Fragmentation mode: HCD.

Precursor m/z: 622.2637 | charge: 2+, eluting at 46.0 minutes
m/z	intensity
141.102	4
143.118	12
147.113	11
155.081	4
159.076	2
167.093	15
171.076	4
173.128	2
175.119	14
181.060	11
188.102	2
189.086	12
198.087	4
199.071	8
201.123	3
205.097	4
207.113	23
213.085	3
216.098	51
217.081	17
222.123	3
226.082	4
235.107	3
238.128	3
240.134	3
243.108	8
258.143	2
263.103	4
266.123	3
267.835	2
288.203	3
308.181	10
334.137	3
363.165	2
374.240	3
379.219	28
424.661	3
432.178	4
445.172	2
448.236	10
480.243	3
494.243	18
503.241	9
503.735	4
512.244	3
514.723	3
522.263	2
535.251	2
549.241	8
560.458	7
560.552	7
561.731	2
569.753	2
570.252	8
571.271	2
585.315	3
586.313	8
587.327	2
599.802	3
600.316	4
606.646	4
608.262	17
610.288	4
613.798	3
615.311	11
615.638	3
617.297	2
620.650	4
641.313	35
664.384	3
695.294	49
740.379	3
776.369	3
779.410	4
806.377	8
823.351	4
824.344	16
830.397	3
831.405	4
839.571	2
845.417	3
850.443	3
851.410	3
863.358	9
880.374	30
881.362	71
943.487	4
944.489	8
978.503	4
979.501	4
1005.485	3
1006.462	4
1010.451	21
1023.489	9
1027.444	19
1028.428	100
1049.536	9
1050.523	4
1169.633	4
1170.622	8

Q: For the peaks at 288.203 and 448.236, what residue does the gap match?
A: The distance between the peaks is 160.033, which fits the residue mass of cysteine (C) with carbamidomethylation, 160.031.

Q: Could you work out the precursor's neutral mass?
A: It is 1242.513 Da, since (m/z − 1.00728) × 2 gives that value.

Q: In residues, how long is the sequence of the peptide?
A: A total of 10 residues.

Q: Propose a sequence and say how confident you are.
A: SQFGQ(+0.98)SC(+57.02)C(+57.02)LR (0.99)

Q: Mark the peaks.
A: 175.12 = y1+, 188.10 = a2+, 189.09 = int Q(+0.98)S-CO, 198.09 = b2-H2O+, 199.07 = b2-NH3+, 205.10 = int FG, 216.10 = b2+, 217.08 = int Q(+0.98)S, 288.20 = y2+, 334.14 = int FGQ(+0.98), 363.17 = b3+, 432.18 = y7-H2O++, 448.24 = y3+, 514.72 = y8++, 608.26 = y4+, 695.29 = y5+, 824.34 = y6+, 863.36 = y7-H2O+, 881.36 = y7+, 1028.43 = y8+

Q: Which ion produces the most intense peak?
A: The peak at m/z 1028.428 belongs to y8+, i.e. the last 8 residues (FGQSCCLR), charge 1+.